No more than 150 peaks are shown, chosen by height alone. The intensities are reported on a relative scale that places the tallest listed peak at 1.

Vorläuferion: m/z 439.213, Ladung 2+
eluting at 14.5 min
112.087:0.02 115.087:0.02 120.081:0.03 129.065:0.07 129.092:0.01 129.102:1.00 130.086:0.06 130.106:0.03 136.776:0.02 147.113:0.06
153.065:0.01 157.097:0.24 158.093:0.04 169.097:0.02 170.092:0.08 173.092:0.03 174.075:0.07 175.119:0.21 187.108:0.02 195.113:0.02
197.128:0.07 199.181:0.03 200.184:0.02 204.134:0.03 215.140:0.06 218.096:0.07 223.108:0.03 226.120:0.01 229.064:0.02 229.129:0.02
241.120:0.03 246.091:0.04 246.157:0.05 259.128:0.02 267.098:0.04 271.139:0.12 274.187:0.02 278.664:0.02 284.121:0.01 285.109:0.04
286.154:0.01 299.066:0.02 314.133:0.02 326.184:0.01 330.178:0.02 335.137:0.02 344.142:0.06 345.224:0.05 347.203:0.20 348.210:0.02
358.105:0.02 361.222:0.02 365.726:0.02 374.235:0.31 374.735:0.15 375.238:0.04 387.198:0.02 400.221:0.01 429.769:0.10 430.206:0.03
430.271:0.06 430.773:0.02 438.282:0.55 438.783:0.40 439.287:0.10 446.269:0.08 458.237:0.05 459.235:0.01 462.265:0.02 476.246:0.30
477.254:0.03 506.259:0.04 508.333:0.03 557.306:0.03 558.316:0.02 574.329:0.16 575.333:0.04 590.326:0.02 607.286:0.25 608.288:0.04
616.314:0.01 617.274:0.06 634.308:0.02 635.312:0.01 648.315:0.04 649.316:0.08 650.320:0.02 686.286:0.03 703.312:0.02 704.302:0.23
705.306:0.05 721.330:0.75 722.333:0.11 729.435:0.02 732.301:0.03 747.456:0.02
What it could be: {"GVNMETAR": "very high"}
Mods: none
Molecular formula: C34H60N12O13S
Calculated monoisotopic mass: 876.4124 Da
Share of listed intensity explained: 52%
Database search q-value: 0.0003
Precursor neutral mass: 876.411 Da
Residues the ladder does not order: G1-V2
Annotated peaks: Imm-R-NH3 112.09; a2 129.10; a2 isotope 130.11; b2 157.10; y1-NH3 158.09; int TA 173.09; y1 175.12; int NM-CO 218.10; y2-NH3 229.13; int NM 246.09; y2 246.16; b3 271.14; y3-NH3 330.18; y3 347.20; y3 isotope 348.21; parent-H2O^2+ 430.21; y4-H2O 458.24; y4 476.25; y4 isotope 477.25; y5 607.29; y5 isotope 608.29; b7-NH3 686.29; b7 703.31; y6-NH3 704.30; y6-NH3 isotope 705.31; y6 721.33; y6 isotope 722.33

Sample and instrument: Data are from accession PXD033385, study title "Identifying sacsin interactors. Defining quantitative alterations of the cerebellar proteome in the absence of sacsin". The study's record names Homo sapiens and Mus musculus. Experimental condition: strain: C57BL/6; material: cerebellum; genotype: Sacs knockout; extract: whole tissue lysate (8 M urea); method: Orbitrap Exploris 480. The protease used was trypsin. Fragmentation = HCD.